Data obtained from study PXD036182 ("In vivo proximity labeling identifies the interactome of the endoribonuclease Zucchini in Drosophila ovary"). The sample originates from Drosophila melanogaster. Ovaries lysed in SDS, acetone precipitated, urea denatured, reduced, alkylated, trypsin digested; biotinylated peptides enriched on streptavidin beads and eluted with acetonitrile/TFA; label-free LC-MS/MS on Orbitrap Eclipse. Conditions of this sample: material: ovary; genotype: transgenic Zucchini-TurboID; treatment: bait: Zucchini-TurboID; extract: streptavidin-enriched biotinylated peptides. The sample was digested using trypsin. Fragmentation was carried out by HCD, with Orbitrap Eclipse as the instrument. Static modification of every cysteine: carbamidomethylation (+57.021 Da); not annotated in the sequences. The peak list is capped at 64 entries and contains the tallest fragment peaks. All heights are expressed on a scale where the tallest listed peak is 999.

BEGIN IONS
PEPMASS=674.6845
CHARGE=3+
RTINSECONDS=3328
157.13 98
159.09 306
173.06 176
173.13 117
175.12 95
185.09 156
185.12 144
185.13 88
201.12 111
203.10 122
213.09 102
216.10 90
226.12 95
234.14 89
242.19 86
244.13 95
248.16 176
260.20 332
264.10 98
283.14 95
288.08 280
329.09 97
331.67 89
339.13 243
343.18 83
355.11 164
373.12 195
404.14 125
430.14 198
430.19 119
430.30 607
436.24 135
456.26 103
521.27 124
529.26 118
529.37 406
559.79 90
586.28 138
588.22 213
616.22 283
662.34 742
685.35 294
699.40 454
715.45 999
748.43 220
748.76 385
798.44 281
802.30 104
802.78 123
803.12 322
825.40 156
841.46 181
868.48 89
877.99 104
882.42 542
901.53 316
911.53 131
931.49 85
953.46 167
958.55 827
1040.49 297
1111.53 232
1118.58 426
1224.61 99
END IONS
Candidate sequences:
  N[Deamidated]GVSAVGVILASAGYPETSTK (0.95)
Precursor error: -0.0 ppm | Bonds covered: 15 of 20 | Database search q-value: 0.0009 | Order not fixed by the main ion series: N1-G2, V3-A5, T18-S19, T20-K21
Labelled peaks:
- y2, 248.16
- y4, 436.24
- y5^2, 283.14
- y6, 662.34
- y6^2, 331.67
- y7, 825.40
- y8, 882.42
- y9, 953.46
- y10, 1040.49
- y11, 1111.53
- y12, 1224.61
- b2, 173.06
- b5, 430.19
- b6, 529.26
- b7, 586.28
- b8, 685.35
- b9, 798.44
- b10, 911.53
- a3, 244.13
- int SAG, 216.10